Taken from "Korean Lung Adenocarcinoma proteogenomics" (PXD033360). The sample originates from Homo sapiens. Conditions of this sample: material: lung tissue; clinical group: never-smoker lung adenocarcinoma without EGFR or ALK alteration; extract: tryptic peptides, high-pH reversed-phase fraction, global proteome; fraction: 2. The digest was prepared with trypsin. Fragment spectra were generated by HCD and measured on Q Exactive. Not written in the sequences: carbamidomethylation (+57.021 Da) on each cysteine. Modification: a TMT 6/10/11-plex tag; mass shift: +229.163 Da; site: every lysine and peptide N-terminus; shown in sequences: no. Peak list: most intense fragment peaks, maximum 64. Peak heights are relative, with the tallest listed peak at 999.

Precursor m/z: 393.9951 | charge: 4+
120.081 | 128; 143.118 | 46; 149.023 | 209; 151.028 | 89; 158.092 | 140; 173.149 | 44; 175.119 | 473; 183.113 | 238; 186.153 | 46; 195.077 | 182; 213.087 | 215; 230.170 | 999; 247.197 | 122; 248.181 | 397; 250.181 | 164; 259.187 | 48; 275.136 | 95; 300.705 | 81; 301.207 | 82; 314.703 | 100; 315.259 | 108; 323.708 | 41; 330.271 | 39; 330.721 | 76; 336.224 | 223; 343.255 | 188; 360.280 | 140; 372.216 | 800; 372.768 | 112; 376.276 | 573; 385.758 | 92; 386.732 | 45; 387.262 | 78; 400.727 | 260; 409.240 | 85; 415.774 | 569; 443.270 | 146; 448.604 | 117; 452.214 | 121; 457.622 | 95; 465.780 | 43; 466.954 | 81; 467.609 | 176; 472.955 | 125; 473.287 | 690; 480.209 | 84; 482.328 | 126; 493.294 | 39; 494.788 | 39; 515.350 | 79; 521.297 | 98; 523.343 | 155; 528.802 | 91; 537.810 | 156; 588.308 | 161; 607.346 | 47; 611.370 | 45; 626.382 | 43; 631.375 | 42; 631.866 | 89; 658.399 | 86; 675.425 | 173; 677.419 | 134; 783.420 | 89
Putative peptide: LREDGIQKR [99%]
Molecular formula: C62[13C]8H123N19[15N]2O19
Theoretical neutral mass: 1571.9513 Da
Precursor error: -0.0 ppm
Share of listed intensity explained: 51%
Bonds covered: 8 of 8
Species: Homo sapiens
Peak identities: 230.17: tag ion; 372.22: b4^2+; 473.29: y6^2+; 415.77: y5^2+; 175.12: y1; 400.73: b5^2+; 343.26: b1; 250.18: b2^2+; 537.81: y7^2+; 158.09: y1-NH3; 482.33: b2-NH3; 315.26: a1; 314.70: b3^2+; 521.30: b7^2+; 528.80: y7-H2O^2+; 783.42: b5-NH3; 466.95: b8^3+; 515.35: y2-NH3; 387.26: y4^2+; 330.72: y3^2+; 607.35: y8-NH3^2+; 611.37: b3-NH3